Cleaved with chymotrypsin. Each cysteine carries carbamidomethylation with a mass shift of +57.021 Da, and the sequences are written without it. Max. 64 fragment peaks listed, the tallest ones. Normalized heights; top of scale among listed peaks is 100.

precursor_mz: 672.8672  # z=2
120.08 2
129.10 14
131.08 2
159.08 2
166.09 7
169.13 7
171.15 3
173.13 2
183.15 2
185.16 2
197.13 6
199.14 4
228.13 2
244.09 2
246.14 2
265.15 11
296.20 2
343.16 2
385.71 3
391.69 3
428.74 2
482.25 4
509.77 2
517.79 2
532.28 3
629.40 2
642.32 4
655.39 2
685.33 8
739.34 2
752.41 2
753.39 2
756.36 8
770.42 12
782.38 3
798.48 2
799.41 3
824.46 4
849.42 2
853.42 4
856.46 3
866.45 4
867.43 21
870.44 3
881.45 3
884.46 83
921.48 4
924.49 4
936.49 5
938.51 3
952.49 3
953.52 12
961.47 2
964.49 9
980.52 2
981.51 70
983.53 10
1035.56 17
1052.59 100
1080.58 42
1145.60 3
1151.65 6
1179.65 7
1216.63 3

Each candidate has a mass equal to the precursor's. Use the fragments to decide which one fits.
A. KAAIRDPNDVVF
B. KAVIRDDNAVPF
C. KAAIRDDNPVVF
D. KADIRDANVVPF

The answer is KAAIRDDNPVVF, option C. Matched b and y ions: 9 for A, 5 for B, 12 for C and 8 for D.

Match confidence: 99%
Ion assignments:
y1 166.09
y2 265.15
y8 961.47
y10 1145.60
y11 1216.63
b6 655.39
b7 770.42
b7(2+) 385.71
b8 884.46
b9 981.51
b10 1080.58
b11 1179.65
b7-H2O 752.41
b7-NH3 753.39
b8-H2O 866.45
b8-NH3 867.43
b9-NH3 964.49
b9-H2O(2+) 482.25
b10-NH3(2+) 532.28
a8 856.46
a9 953.52
a10 1052.59
a11 1151.65
internal PV-CO 169.13
internal VV-CO 171.15
internal PV 197.13
internal VV 199.14
internal PVV 296.20
imm F 120.08